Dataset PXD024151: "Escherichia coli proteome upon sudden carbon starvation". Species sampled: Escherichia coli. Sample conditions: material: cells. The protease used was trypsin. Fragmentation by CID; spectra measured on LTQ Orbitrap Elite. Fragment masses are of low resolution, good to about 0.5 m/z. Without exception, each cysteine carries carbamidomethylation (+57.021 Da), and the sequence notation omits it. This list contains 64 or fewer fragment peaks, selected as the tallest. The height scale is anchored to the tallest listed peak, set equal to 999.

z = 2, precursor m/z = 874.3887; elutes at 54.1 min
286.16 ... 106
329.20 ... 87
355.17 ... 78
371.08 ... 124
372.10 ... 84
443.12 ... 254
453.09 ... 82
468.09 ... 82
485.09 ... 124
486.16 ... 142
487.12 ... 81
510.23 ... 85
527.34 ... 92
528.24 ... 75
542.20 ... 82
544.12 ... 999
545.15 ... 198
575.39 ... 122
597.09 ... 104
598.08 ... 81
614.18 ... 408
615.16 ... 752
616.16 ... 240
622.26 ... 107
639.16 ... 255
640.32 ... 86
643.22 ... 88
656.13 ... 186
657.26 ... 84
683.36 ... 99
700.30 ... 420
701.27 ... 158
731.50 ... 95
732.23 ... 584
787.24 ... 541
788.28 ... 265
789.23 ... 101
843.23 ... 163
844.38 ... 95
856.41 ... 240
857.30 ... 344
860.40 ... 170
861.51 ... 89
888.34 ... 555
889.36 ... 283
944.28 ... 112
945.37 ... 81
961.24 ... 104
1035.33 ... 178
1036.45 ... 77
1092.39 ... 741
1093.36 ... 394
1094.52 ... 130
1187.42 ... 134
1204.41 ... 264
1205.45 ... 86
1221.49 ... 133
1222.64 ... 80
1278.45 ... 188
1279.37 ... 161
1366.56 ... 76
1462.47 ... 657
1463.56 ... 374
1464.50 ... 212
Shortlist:
* NGNPSGEGFTSGVTNN(-nh3)GR (50%)
* NGNPSGEGFTSGVTN(-nh3)NGR (25%)
* another sequence or form (25%)
Measured neutral mass: 1746.763 Da
Peak annotations (best match): 443.12 [y4]; 544.12 [y5 +T]; 643.22 [y6 +V]; 700.30 [y7 +G]; 787.24 [y8 +S]; 888.34 [y9 +T]; 1035.33 [y10 +F]; 1092.39 [y11 +G]; 1221.49 [y12 +E]; 1278.45 [y13 +G]; 683.36 [y14^2+ +S]; 1462.47 [y15 +P]; 732.23 [y15^2+]; 656.13 [b7]; 961.24 [b10 +GFT]; 1204.41 [b13 +SGV]; 453.09 [b5-NH3]; 639.16 [b7-NH3]; 843.23 [b9-NH3]; 944.28 [b10-NH3]; 1187.42 [b13-NH3]; 355.17 [a4]; 545.15 [y5 isotope]; 640.32 [b7-NH3 isotope]; 657.26 [b7 isotope]; 701.27 [y7 isotope]; 788.28 [y8 isotope]; 844.38 [b9-NH3 isotope]; 889.36 [y9 isotope]; 945.37 [b10-NH3 isotope]; 1036.45 [y10 isotope]; 1093.36 [y11 isotope]; 1205.45 [b13 isotope]; 1222.64 [y12 isotope]; 1279.37 [y13 isotope]; 1463.56 [y15 isotope]